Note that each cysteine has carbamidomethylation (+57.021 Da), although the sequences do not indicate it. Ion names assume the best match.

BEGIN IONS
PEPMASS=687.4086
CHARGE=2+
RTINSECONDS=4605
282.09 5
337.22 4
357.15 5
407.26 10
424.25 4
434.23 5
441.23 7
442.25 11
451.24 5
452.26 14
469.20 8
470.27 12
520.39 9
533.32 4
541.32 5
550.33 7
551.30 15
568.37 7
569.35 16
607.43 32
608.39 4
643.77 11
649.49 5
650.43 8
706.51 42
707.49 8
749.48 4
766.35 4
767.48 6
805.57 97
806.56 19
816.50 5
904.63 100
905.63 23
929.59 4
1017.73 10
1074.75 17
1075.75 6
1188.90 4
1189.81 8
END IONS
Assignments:
m/z 407.26: y3
m/z 520.39: y4
m/z 607.43: y5
m/z 706.51: y6
m/z 805.57: y7
m/z 904.63: y8
m/z 1017.73: y9
m/z 1074.75: y10
m/z 1189.81: y11
m/z 643.77: y12²⁺
m/z 357.15: b4
m/z 470.27: b5
m/z 569.35: b6
m/z 767.48: b8
m/z 282.09: b3-H2O
m/z 452.26: b5-H2O
m/z 551.30: b6-H2O
m/z 650.43: b7-H2O
m/z 749.48: b8-H2O
m/z 442.25: a5
m/z 541.32: a6
m/z 608.39: y5 isotope
m/z 707.49: y6 isotope
m/z 806.56: y7 isotope
m/z 905.63: y8 isotope
m/z 1075.75: y10 isotope
Sequences that fit:
1) SPN[+0.9840]GLVVVSIFIK: 0.95
Modified residues: deamidation on N3; Molecular formula: C65H108N14O18; Calculated monoisotopic mass: 1372.7966 Da; Precursor mass error: +4.4 ppm; Explained intensity: 87%; Bonds covered: 10 of 12; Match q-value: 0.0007; Order not shown by the fragments: F11-K13

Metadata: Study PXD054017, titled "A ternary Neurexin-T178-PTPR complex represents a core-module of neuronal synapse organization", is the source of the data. The study covers Mus musculus and Rattus norvegicus. Sample conditions: material: brain membrane fraction; treatment: affinity purification with anti-NRX1-3; method: Orbitrap Elite, CID top10. The digesting enzyme was trypsin. Ions fragmented via CID. Low-resolution MS/MS; allow 0.5 m/z on fragment masses.